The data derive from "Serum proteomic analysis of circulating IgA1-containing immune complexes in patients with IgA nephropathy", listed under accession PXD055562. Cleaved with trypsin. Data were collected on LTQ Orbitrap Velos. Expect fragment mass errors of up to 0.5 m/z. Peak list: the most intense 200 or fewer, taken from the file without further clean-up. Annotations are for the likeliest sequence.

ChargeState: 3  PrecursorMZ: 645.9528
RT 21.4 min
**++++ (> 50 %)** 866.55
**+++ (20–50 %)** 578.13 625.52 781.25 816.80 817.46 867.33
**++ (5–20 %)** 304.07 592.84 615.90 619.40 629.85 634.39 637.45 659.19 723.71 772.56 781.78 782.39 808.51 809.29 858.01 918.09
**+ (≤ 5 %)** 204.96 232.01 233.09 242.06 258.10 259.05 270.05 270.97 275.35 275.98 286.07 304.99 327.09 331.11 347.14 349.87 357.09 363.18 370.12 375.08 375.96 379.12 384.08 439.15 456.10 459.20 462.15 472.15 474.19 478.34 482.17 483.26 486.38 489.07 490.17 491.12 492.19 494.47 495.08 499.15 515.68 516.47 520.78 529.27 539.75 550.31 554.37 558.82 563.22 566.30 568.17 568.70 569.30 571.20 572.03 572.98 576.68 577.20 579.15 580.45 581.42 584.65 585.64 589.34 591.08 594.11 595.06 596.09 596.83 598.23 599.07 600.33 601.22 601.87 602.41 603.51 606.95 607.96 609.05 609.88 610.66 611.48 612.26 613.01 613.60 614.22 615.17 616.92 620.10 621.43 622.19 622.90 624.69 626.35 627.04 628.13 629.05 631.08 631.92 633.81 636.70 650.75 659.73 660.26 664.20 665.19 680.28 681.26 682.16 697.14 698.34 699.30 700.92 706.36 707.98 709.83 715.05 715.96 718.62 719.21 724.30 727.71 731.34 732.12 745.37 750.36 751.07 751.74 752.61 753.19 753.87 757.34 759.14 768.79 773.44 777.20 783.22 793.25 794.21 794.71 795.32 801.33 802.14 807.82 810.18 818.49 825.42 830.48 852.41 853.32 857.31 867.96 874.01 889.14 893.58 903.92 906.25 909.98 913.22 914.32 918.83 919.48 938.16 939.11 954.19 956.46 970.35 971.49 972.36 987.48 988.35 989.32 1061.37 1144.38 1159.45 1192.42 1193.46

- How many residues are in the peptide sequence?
  The peptide is 18 residues long.

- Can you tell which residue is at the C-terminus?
  L/I, that is, leucine or isoleucine.

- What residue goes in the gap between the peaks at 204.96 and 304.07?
  Measured gap 99.11 versus residue mass 99.07: a match to valine (V).

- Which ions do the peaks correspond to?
  204.96,b2
304.07,b3
375.08,b4
375.96,b4 iso1
490.17,b5
491.12,b5 iso1
578.13,y16(3+)
615.90,y11(2+)
619.40,b6 or b12(2+)
659.19,y12(2+)
680.28,y6-18
681.26,y6-18 iso1
723.71,y13(2+)
781.25,y14(2+)
816.80,y15(2+)
852.41,b16(2+)
866.55,y16(2+)
918.09,y17(2+)

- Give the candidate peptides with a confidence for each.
  TCVADESAENCDKSLHTL
Conf.: very high